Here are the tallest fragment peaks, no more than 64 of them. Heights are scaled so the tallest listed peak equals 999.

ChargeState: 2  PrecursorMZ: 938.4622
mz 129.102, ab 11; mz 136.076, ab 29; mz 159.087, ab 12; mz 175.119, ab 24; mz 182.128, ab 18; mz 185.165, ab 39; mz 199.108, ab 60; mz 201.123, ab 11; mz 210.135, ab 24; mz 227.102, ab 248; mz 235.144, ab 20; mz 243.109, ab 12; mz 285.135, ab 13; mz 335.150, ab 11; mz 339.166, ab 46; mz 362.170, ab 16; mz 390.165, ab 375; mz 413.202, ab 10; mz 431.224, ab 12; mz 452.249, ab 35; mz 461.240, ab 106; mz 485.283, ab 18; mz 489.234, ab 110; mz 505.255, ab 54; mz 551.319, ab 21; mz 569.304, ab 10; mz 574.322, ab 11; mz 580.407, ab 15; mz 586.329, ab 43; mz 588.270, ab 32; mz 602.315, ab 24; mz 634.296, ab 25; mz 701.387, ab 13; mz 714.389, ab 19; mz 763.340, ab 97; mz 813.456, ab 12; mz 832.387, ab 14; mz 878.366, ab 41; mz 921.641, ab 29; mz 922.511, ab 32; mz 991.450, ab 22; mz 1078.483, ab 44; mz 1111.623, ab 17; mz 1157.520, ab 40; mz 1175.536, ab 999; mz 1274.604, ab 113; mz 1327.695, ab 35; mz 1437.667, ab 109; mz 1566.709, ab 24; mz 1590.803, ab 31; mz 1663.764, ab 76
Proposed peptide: IVPEYVPSLDEEGIC[Carbamidomethyl]R
P(correct): 0.99
Alternative assignments: nothing close
Mods: carbamidomethylation on C15
Chemical formula: C82H130N20O28S
Theoretical neutral mass: 1874.9084 Da
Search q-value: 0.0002
From protein: Coatomer subunit delta (LOC112286000, A0A7I4ELF0)
Measured neutral mass: 1874.910 Da
Residues the ladder does not order: I1-V2, G13-I14
Interpreted peaks: 136.076 = Y immonium, 175.119 = y1, 185.165 = a2, 199.108 = int PE-CO, 201.123 = int SL, 227.102 = int PE, 335.150 = y2, 390.165 = int PEY, 413.202 = int PSLD, 489.234 = int VPEY, 505.255 = y4, 574.322 = a5, 588.270 = y10 2+, 602.315 = b5, 634.296 = y5, 701.387 = b6, 763.340 = y6, 832.387 = y14 2+, 878.366 = y7, 991.450 = y8, 1078.483 = y9, 1157.520 = y10-H2O, 1175.536 = y10, 1274.604 = y11, 1437.667 = y12, 1566.709 = y13, 1663.764 = y14

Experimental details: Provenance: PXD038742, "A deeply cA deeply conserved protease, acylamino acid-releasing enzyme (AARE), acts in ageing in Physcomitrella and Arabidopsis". Recorded for this sample: organism: Physcomitrella patens. The digestion used trypsin. The mass spectrometer was Q Exactive.